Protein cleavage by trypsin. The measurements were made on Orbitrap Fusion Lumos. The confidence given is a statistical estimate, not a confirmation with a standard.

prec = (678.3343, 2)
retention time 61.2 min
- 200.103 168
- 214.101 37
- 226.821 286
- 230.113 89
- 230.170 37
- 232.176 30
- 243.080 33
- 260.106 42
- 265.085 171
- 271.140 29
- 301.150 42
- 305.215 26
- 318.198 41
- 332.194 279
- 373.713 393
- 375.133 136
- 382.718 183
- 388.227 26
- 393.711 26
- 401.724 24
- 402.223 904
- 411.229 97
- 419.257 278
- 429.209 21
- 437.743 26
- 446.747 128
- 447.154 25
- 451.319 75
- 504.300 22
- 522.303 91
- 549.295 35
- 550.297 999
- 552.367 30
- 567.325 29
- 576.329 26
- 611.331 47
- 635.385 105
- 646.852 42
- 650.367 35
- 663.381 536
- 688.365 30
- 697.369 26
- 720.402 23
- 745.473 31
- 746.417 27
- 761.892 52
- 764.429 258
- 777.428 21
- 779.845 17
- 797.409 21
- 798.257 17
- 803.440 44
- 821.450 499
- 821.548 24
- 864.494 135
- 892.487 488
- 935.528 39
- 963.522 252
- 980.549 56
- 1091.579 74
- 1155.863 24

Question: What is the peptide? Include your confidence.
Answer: [TMTpro]-NMITGAAQMD [high, 99%]

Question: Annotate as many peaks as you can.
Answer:
ion	m/z
AQ internal	200.103
TGA internal	230.113
QM internal	260.106
y2	265.085
AAQ internal	271.140
TGAA internal	301.150
intact tag	305.215
y3-H2O	375.133
b1	419.257
y4-NH3	447.154
a2	522.303
b2	550.297
a3	635.385
b3	663.381
b4-H2O	746.417
b4	764.429
b5-H2O	803.440
b5	821.450
a6	864.494
b6	892.487
a7	935.528
b7	963.522
b8	1091.579

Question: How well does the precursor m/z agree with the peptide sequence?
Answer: Since the calculated m/z is 678.3346, the error works out to -0.4 ppm.

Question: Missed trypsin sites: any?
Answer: The peptide contains none.

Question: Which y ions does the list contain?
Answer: y2.